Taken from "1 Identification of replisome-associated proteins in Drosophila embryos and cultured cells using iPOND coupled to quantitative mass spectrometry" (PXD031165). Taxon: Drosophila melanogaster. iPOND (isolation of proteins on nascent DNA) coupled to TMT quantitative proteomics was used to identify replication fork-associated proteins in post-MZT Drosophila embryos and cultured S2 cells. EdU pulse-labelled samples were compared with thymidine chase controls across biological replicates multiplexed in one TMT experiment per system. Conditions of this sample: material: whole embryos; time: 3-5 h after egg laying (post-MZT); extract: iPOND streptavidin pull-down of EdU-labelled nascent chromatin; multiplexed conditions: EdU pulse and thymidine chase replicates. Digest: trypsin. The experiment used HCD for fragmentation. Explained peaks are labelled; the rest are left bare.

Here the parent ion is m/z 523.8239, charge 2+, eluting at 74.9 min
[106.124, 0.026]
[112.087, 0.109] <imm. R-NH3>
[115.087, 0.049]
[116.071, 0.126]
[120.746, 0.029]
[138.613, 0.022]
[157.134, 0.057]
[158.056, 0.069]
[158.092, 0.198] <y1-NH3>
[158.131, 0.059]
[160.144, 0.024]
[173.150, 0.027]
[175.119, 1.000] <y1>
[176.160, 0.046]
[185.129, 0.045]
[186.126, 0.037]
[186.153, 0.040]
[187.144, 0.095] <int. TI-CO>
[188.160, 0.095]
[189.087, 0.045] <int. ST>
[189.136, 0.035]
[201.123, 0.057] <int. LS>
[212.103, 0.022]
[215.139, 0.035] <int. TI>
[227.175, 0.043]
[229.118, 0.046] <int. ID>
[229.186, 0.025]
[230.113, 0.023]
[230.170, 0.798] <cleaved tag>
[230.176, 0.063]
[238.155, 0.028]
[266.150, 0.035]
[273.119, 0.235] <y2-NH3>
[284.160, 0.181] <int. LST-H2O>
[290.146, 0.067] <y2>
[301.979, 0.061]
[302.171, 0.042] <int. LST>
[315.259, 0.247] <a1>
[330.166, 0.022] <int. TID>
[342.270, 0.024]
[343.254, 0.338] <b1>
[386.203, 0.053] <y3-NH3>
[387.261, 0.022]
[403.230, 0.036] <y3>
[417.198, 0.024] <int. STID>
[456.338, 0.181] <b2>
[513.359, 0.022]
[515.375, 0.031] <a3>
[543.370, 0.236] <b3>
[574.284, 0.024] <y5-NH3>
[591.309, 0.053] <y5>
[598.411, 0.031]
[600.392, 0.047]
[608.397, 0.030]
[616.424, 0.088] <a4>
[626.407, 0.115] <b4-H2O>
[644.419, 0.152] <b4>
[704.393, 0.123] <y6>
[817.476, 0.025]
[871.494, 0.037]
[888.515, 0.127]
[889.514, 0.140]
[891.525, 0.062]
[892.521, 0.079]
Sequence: (tmt)-ILSTIDR
ID confidence: secure, 99%
Could also be: none
PTMs: a TMT 6/10/11-plex tag on the N-terminus
Monoisotopic mass: 1045.6334 Da
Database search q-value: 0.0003
Precursor neutral mass: 1045.633 Da